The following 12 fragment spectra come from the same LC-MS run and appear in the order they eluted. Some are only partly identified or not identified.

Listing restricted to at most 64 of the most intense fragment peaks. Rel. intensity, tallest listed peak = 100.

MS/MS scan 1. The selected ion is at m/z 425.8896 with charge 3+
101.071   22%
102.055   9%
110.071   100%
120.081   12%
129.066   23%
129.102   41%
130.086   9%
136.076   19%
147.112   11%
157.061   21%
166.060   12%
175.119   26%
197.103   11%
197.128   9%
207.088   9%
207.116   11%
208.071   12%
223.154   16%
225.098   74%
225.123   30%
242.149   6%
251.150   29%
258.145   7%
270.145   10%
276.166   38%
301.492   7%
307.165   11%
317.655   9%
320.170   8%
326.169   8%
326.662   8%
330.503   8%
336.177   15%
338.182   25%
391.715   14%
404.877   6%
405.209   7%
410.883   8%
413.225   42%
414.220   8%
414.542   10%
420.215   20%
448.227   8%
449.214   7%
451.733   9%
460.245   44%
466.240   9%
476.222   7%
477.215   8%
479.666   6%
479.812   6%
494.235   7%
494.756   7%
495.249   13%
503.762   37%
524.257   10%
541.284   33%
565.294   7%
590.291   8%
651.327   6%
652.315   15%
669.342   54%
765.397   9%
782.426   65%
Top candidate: (fo)-QLSHLQQHTR
Probability correct: 85%
Lower-ranked matches: something else (confidence 15%)
Mods: formylation on the N-terminus | Share of listed intensity explained: 76% | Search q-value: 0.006
Fragment assignments: immonium Q 101.071; immonium H 110.071; a1 129.066; b1 157.061; y1 175.119; internal SH-CO 197.103; internal SH-H2O 207.088; y3++ 207.116; internal HL-CO 223.154; internal SH 225.098; a2 242.149; internal HL 251.150; b2 270.145; y2 276.166; y7+++ 307.165; internal LSH-H2O 320.170; y5-H2O++ 326.169; y5-NH3++ 326.662; y8+++ 336.177; internal LSH 338.182; y6++ 391.715; y3 413.225; p-NH3+++ 420.215; y7-NH3++ 451.733; y7++ 460.245; a4 466.240; b4-H2O 476.222; b4 494.235; y8-H2O++ 494.756; y8-NH3++ 495.249; y8++ 503.762; y4-NH3 524.257; y4 541.284; b5-NH3 590.291; y5-H2O 651.327; y5-NH3 652.315; y5 669.342; y6-NH3 765.397; y6 782.426

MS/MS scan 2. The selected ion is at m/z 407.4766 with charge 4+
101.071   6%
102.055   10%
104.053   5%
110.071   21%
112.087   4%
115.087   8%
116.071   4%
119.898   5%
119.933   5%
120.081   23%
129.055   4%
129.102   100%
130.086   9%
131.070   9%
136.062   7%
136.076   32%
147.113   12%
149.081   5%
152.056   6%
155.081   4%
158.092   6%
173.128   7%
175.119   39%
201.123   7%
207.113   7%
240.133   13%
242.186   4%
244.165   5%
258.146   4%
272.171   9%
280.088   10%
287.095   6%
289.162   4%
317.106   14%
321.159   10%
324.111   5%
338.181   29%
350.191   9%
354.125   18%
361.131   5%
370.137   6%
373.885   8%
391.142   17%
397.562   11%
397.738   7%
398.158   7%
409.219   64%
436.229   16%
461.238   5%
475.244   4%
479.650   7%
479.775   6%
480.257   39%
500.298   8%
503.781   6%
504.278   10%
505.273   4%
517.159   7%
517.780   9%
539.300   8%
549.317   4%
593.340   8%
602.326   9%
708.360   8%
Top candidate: no reliable match

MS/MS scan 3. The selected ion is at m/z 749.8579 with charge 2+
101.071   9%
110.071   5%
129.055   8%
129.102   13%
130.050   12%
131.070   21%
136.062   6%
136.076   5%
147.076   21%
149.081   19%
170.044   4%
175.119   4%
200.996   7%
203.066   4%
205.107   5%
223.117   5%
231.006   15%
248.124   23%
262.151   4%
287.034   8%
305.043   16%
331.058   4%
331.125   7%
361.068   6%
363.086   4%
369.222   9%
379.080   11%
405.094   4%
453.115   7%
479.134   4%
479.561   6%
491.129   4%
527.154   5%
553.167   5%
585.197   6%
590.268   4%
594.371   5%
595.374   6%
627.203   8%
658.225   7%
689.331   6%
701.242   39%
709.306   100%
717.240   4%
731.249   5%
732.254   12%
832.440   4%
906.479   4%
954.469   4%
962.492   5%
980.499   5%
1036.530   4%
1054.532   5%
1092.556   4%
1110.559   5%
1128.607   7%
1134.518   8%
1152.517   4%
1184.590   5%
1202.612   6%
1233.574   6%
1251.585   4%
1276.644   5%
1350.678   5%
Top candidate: SDQLTPHSQASVTQ
Probability correct: 70%
Lower-ranked matches: something else (confidence 30%)
Fragment assignments: immonium Q 101.071; immonium H 110.071; y1-NH3 130.050; y1 147.076; b2 203.066; y2 248.124; b3 331.125; y9 954.469; b11-H2O 1134.518; b11 1152.517; b12-H2O 1233.574; b12 1251.585

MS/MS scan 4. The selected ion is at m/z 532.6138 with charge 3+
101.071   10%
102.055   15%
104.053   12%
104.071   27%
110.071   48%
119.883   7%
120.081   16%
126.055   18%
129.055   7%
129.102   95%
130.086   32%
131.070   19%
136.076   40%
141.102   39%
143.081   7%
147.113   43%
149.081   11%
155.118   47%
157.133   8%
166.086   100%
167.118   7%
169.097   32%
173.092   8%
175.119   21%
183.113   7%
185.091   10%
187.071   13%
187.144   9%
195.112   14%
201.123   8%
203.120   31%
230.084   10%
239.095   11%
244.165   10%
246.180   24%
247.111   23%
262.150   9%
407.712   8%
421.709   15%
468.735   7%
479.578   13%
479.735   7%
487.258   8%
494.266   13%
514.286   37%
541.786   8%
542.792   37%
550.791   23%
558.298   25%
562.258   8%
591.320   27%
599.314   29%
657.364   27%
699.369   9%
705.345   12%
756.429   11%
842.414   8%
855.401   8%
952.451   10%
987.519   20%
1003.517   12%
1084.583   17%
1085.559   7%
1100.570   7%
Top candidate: VM(ox)PAPPPKENAW(ox)VK
Probability correct: 30%
Lower-ranked matches: VM(ox)PAPPP(ox)KENAWVK (confidence 10%); something else (confidence 60%)
Same sequence; the site is what is uncertain.
Fragment assignments for the leading candidate: immonium E 102.055; immonium M 104.053; y1-H2O 129.102; y1-NH3 130.086; y1 147.113; b2-CH4SO 183.113; y2 246.180; b2 247.111; y8++ 494.266; y9++ 542.792; y10++ 591.320; y8 987.519; y9 1084.583

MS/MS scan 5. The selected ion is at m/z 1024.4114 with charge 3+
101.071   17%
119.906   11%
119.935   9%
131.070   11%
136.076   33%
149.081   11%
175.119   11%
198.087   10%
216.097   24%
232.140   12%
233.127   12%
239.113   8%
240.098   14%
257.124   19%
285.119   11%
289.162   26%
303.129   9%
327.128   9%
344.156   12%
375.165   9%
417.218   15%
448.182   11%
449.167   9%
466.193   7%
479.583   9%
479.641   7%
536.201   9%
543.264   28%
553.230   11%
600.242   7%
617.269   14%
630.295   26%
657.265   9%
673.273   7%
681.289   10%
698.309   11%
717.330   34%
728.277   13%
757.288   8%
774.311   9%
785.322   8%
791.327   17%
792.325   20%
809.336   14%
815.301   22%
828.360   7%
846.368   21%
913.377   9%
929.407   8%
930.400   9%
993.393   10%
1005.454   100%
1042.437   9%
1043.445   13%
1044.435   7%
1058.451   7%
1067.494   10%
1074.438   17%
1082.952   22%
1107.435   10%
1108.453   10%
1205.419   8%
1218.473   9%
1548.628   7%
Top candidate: QSSYSQQPYNNQGQQQNM(ox)ESSGS(ph)QGGR
Probability correct: 95%
Mods: oxidation on M18 and phosphorylation on S23 | Share of listed intensity explained: 56% | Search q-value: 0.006
Fragment assignments: a1 101.071; immonium Y 136.076; y1 175.119; b2-H2O 198.087; b2 216.097; y2 232.140; internal QQ 257.124; b3-H2O 285.119; y3 289.162; b3 303.129; internal SQQ 344.156; internal PYN 375.165; y4 417.218; b4-H2O 448.182; b4-NH3 449.167; b4 466.193; b5-NH3 536.201; y6-H3PO4 543.264; b5 553.230; internal PYNNQ 617.269; y7-H3PO4 630.295; b6 681.289; y8-H3PO4 717.330; y7 728.277; b7-H2O 791.327; b7 809.336; y8 815.301; y9-H3PO4 846.368; y10-H3PO4 993.393; y20-H3PO4++ 1082.952; y11-H3PO4 1107.435; y11 1205.419; y15-H3PO4 1548.628

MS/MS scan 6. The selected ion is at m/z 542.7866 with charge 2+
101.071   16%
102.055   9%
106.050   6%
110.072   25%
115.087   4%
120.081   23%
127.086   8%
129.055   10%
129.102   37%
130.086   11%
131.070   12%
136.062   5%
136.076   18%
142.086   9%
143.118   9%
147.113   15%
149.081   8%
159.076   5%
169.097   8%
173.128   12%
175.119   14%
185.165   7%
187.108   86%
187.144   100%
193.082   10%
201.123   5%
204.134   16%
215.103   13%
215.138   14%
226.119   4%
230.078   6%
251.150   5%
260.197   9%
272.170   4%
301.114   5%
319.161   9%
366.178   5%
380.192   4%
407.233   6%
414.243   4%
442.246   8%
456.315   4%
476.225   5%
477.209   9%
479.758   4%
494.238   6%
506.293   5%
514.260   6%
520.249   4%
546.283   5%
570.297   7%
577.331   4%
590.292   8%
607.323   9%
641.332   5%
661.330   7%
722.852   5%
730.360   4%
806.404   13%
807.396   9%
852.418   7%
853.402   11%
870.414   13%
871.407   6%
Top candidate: TIQVEHLASS
Probability correct: 50%
Lower-ranked matches: something else (confidence 50%)
Fragment assignments: immonium Q 101.071; immonium E 102.055; y1 106.050; immonium H 110.072; a2 187.144; y2 193.082; b2 215.138; internal VEH 366.178; internal EHL 380.192; internal QVEH 494.238; y5 514.260; y8-H2O 852.418; y8-NH3 853.402; y8 870.414

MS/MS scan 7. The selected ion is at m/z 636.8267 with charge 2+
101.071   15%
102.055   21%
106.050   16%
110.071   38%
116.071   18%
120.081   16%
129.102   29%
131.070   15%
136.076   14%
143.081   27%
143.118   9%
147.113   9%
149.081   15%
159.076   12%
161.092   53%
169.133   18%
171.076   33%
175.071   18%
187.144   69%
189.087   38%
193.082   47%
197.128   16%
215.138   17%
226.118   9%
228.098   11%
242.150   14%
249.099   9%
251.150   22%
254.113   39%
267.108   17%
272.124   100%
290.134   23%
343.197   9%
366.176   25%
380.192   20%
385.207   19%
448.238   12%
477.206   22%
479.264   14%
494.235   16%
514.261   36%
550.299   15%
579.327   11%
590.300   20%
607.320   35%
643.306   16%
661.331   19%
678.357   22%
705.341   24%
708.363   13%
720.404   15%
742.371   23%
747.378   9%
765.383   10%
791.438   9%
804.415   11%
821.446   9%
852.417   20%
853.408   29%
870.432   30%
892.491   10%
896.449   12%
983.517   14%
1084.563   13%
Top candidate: TSTIQVEHLASS
Probability correct: 99%
Mods: none | Share of listed intensity explained: 64% | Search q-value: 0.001
Fragment assignments: immonium Q 101.071; immonium E 102.055; y1 106.050; immonium H 110.071; internal AS 159.076; a2 161.092; b2-H2O 171.076; y2-H2O 175.071; internal TI-CO 187.144; b2 189.087; y2 193.082; internal TI-H2O 197.128; internal TI 215.138; internal IQ 242.150; internal EH-H2O 249.099; internal HL 251.150; internal EH 267.108; b3-H2O 272.124; b3 290.134; internal TIQ 343.197; internal VEH 366.176; internal EHL 380.192; b4-H2O 385.207; internal VEHL 479.264; internal QVEH 494.235; y5 514.261; y6 643.306; y7 742.371; y8-H2O 852.417; y8-NH3 853.408; y8 870.432; b8 896.449; y9 983.517; y10 1084.563

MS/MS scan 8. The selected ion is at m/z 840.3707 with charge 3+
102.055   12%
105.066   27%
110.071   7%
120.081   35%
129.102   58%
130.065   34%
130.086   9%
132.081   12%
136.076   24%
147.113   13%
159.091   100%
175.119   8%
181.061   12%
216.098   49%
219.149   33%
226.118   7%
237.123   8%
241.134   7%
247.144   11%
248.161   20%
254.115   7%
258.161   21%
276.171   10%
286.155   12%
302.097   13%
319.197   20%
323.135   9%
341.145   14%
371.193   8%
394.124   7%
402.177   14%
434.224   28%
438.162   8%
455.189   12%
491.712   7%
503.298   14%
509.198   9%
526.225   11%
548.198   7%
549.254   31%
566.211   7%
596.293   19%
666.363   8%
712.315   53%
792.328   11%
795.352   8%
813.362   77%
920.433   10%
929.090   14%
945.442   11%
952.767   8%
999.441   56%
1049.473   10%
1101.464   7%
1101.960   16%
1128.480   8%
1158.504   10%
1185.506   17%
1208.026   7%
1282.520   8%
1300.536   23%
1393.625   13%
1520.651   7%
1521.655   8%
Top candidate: VFKQYAN(-nh3)DNGVDGEWTYDDATK
Probability correct: 35%
Lower-ranked matches: VFKQYANDN(-nh3)GVDGEWTYDDATK (confidence 35%); something else (confidence 30%)
Same sequence; the site is what is uncertain.
Fragment assignments for the leading candidate: immonium E 102.055; immonium F 120.081; y1-H2O 129.102; y1-NH3 130.086; immonium Y 136.076; y1 147.113; immonium W 159.091; a2 219.149; b2 247.144; y2 248.161; internal FK 276.171; internal DGE 302.097; y3 319.197; internal YDD 394.124; y4 434.224; y8-NH3++ 491.712; b4 503.298; y5 549.254; b5 666.363; y6 712.315; y7-H2O 795.352; y7 813.362; y8 999.441; y9 1128.480; y10 1185.506; y11-H2O 1282.520; y11 1300.536; b14 1520.651; b14 iso1 1521.655

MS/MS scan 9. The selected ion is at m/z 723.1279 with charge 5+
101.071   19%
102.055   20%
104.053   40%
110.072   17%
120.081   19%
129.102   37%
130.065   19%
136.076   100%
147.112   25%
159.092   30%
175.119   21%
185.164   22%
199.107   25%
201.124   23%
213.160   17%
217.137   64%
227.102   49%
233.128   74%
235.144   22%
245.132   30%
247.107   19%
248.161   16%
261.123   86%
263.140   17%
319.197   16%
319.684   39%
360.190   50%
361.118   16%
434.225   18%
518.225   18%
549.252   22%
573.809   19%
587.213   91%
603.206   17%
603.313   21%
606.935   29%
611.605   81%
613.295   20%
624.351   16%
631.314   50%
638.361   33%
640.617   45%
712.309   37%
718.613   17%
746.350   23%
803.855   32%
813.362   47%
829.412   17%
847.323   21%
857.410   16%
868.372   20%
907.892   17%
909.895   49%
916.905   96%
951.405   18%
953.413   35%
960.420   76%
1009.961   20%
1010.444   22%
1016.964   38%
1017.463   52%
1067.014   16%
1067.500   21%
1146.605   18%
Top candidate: MLESGLPEM(ox)NDPYVLSPEDDDDHQKDGKTYR selected as M+1
Probability correct: 75%
Lower-ranked matches: MLESGLPEMNDP(ox)YVLSPEDDDDHQKDGKTYR selected as M+1 (confidence 10%); something else (confidence 15%)
Same sequence; the site is what is uncertain.
Fragment assignments for the leading candidate: immonium Q 101.071; immonium E 102.055; immonium M 104.053; immonium H 110.072; immonium Y 136.076; y1 175.119; a2 217.137; b2 245.132; internal PYV 360.190; b5 518.225; internal PEM(ox)ND 603.206; y15+++ 606.935; b6-H2O 613.295; y5 624.351; b6 631.314; a8 829.412; b8 857.410; y15++ 909.895; y16++ 953.413; y17++ 1009.961

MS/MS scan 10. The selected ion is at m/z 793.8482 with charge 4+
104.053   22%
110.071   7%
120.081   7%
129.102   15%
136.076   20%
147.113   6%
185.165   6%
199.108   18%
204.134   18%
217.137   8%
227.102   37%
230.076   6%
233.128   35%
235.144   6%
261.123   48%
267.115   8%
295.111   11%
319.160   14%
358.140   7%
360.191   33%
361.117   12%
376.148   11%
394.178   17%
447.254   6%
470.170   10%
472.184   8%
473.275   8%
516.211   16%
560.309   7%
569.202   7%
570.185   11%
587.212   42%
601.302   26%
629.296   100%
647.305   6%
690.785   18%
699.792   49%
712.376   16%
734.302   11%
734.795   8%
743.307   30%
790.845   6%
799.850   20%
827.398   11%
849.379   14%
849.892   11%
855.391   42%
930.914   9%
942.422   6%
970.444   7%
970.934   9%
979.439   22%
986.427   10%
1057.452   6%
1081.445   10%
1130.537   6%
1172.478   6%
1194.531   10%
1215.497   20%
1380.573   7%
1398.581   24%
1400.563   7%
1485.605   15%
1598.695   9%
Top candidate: M(ox)LESGLPE(-h2o)MNDPYVLSPEDDDDHQKDGK
Probability correct: 45%
Lower-ranked matches: M(ox)LESGLPEMND(-h2o)PYVLSPEDDDDHQKDGK (confidence 30%); M(ox)LE(-h2o)SGLPEMNDPYVLSPEDDDDHQKDGK (confidence 10%); something else (confidence 15%)
Same sequence; the site is what is uncertain.
Fragment assignments for the leading candidate: immonium M 104.053; immonium H 110.071; y1-H2O 129.102; immonium Y 136.076; y1 147.113; internal PE-CO 199.108; y2 204.134; internal PE 227.102; internal ND 230.076; a2 233.128; b2 261.123; y3 319.160; internal PYV 360.191; internal MND 361.117; internal DPY 376.148; y4 447.254; internal PYVL 473.275; b5-H2O 516.211; internal PYVLS 560.309; internal PE(-h2o)MND 569.202; b6-H2O 629.296; b6 647.305; y12-H2O++ 690.785; y12++ 699.792; y6 712.376; y13-H2O++ 734.302; y13-NH3++ 734.795; y13++ 743.307; y14-H2O++ 790.845; y14++ 799.850; y7 827.398; y15++ 849.379; b8 855.391; y16++ 930.914; y8 942.422; y17-H2O++ 970.444; y17-NH3++ 970.934; y17++ 979.439; b9 986.427; y9 1057.452; y10 1172.478; b11 1215.497; y12-H2O 1380.573; y12 1398.581; y13 1485.605; y14 1598.695

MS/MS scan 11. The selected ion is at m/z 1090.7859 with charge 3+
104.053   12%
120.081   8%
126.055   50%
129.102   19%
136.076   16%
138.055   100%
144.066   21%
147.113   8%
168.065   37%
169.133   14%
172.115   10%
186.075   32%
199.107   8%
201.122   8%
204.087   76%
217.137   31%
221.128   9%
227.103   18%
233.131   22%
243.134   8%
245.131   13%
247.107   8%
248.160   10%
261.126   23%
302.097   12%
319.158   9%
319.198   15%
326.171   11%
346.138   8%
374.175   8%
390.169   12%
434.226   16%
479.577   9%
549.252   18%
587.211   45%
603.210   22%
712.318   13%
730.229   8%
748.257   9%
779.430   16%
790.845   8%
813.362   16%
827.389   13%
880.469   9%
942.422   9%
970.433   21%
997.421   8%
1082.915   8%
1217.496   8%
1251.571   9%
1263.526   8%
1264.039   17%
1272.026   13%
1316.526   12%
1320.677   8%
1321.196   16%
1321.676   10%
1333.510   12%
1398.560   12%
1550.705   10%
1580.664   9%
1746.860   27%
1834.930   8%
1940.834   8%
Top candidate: M(ox)LESGLPEMNDPYVLS(ph)PEDDDDHQKDGK
Probability correct: 60%
Lower-ranked matches: MLESGLPEM(ox)NDPYVLS(ph)PEDDDDHQKDGK (confidence 25%); something else (confidence 15%)
Same sequence; the site is what is uncertain.
Fragment assignments for the leading candidate: immonium M 104.053; y1-H2O 129.102; immonium Y 136.076; y1 147.113; a2 233.131; b2 261.126; y3 319.158; b3-CH4SO 326.171; b3 390.169; y14-H3PO4++ 790.845; y7 827.389; y8 942.422; y17-H3PO4++ 970.433; y22-H3PO4++ 1263.526; y12 1398.560; y14-H3PO4 1580.664

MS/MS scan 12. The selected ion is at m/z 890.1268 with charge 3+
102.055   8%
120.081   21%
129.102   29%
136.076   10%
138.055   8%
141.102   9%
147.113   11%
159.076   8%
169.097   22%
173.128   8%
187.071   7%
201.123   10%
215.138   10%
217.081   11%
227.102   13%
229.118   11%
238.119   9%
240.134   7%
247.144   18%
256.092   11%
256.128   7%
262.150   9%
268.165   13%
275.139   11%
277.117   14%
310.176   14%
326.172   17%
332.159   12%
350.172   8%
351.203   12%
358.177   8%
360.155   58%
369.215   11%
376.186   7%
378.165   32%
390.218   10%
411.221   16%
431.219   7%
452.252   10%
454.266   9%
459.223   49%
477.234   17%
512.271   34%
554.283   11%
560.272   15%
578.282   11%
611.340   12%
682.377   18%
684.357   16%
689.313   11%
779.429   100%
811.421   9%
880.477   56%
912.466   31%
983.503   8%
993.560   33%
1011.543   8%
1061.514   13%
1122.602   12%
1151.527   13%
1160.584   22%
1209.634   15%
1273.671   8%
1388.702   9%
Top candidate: (fo)-TFTVTEKPEVIDASELTPAVTTYK
Probability correct: 85%
Lower-ranked matches: something else (confidence 15%)
Mods: formylation on the N-terminus | Share of listed intensity explained: 79%
Fragment assignments: a1 102.055; immonium F 120.081; y1-H2O 129.102; immonium Y 136.076; internal PA-CO 141.102; y1 147.113; internal AS 159.076; internal PA 169.097; internal TV-CO 173.128; internal DA 187.071; internal TV 201.123; internal LT 215.138; internal SE 217.081; internal PE 227.102; internal EV 229.118; internal PAV 268.165; b2 277.117; y2 310.176; internal PEV 326.172; a3 350.172; b3-H2O 360.155; internal TPAV 369.215; b3 378.165; y7++ 390.218; y3 411.221; internal KPEV 454.266; b4-H2O 459.223; b4 477.234; y4 512.271; internal PEVID 554.283; b5-H2O 560.272; b5 578.282; y5 611.340; y6 682.377; b6-H2O 689.313; y7 779.429; y8 880.477; y9 993.560; b9 1061.514; y10 1122.602; b10 1160.584; y11 1209.634; b11 1273.671; b12 1388.702

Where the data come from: The sample was obtained from Homo sapiens. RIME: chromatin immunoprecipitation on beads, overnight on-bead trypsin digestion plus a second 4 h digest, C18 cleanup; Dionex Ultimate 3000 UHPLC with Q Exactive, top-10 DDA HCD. The peptides come from proteins digested with trypsin. Recorded with HCD fragmentation (instrument: Q Exactive).